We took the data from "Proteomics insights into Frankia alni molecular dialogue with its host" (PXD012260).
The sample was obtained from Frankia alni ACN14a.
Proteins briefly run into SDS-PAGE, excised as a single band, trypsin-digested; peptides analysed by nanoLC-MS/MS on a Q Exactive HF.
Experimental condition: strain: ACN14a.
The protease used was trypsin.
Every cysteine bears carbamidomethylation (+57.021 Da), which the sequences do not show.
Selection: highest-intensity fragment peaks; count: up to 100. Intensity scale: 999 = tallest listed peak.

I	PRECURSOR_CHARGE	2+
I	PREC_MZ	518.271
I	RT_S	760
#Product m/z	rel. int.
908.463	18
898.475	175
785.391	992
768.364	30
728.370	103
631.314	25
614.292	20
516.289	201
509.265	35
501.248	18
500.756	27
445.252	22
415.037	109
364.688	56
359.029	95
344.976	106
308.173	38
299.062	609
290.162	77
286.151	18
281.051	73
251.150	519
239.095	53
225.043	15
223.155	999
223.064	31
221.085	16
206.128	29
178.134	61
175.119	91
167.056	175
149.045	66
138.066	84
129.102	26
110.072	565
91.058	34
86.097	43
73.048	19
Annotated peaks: 175.119: y1, 445.252: y4, 516.289: y5, 631.314: y6, 728.370: y7, 364.688: y7++, 785.391: y8, 898.475: y9, 251.150: b2, 308.173: b3, 286.151: y2-NH3, 614.292: y6-NH3, 768.364: y8-NH3, 290.162: b3-H2O, 223.155: a2, 509.265: prec-H2O++, 86.097: imm L/I, 110.072: imm H
Peptide: HIGPDAAAQR (99%)
Chemical formula: C43H70N16O14
Protein match: Glycine dehydrogenase (decarboxylating) (gcvP, Q0RBX3)
Position in protein: 71-80
Precursor neutral mass: 1034.527 Da